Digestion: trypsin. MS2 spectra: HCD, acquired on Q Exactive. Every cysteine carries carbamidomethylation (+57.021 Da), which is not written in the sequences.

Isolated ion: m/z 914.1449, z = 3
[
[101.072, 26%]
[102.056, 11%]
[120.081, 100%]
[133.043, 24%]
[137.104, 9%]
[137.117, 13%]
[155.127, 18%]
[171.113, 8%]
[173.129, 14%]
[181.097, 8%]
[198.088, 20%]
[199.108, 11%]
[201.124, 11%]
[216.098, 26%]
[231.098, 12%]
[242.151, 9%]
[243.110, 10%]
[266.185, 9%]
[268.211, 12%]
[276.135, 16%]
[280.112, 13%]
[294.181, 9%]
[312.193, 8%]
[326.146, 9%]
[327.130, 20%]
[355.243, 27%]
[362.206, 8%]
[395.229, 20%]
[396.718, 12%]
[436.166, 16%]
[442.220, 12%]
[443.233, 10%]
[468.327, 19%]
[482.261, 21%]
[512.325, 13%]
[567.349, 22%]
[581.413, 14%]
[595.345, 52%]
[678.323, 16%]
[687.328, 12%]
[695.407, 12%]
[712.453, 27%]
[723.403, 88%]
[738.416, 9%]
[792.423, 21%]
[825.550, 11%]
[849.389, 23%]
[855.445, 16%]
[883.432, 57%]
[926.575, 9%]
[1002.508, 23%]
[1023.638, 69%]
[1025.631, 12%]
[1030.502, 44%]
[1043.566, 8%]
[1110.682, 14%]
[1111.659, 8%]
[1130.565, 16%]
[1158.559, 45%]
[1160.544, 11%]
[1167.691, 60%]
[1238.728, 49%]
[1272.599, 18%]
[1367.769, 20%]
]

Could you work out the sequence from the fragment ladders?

With m/z 914.1449 and charge 3+, the precursor has a neutral mass of 2739.413 Da.

y ladder (C-terminus first), start = water + proton (19.018):
y1 155.127: +136.109 = K(+8.01)
y2 268.211: +113.084 = L/I
y3 355.243: +87.032 = S
y4 468.327: +113.084 = L/I
y5 581.413: +113.086 = L/I
y6 712.453: +131.040 = M
y8 926.575: +214.122 = a gap that may be L/I + T (this step gives no order)
y9 1023.638: +97.063 = P
y10 1110.682: +87.044 = S
y11 1167.691: +57.009 = G
y12 1238.728: +71.037 = A
y13 1367.769: +129.041 = E
The last y ion falls 1372.65 short of MH+, which corresponds to an open gap

b-ion series, N-terminus onward, starting at 1.007 (a proton):
b? 266.185: +265.178 = an open gap
b? 395.229: +129.044 = E
b? 482.261: +87.032 = S
b? 595.345: +113.084 = L/I
b? 723.403: +128.058 = Q
b? 883.432: +160.029 = C(+57.02)
b? 1030.502: +147.070 = F
b? 1158.559: +128.057 = Q
b? 1272.599: +114.040 = N

From b 1272.599, y 1367.769 and the neutral mass: 101.06 = T

So far the sequence reads <265.178>ESLQCFQNTEAGSP<214.122>MLLSLK[Label:13C(6)15N(2)], with masses in place of the unread parts. Mass does not tell L from I, so L stands for either.

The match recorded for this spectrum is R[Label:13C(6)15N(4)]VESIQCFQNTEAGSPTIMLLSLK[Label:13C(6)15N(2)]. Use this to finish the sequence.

Gap 265.178 -> R[Label:13C(6)15N(4)]V (265.178)
Gap 214.122 -> TI (214.132)
Total: 2739.405 Da calculated, 2739.413 Da from the precursor.

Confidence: 0.99
Peaks accounted for: 155.127 y(1), 268.211 y(2), 355.243 y(3), 468.327 y(4), 581.413 y(5), 712.453 y(6), 926.575 y(8), 1023.638 y(9), 512.325 y(9)²⁺, 1110.682 y(10), 1167.691 y(11), 1238.728 y(12), 1367.769 y(13), 266.185 b(2), 395.229 b(3), 482.261 b(4), 595.345 b(5), 723.403 b(6), 362.206 b(6)²⁺, 883.432 b(7), 442.220 b(7)²⁺, 1030.502 b(8), 1158.559 b(9), 1272.599 b(10), 687.328 b(11)²⁺, 137.117 y(1)-H2O, 678.323 b(11)-H2O²⁺, 567.349 a(5), 695.407 a(6), 855.445 a(7), 1002.508 a(8), 1130.565 a(9), 171.113 PT-CO internal, 173.129 SI-CO internal, 181.097 PT-H2O internal, 198.088 NT-H2O internal, 199.108 PT internal, 201.124 SI internal, 216.098 NT internal, 231.098 TE internal, 242.151 IQ internal, 243.110 QN internal, 276.135 FQ internal, 294.181 PTI-H2O internal, 312.193 PTI internal, 436.166 QCF internal, 443.233 PTIM internal, 101.072 imm Q, 102.056 imm E, 120.081 imm F, 133.043 imm C(cam)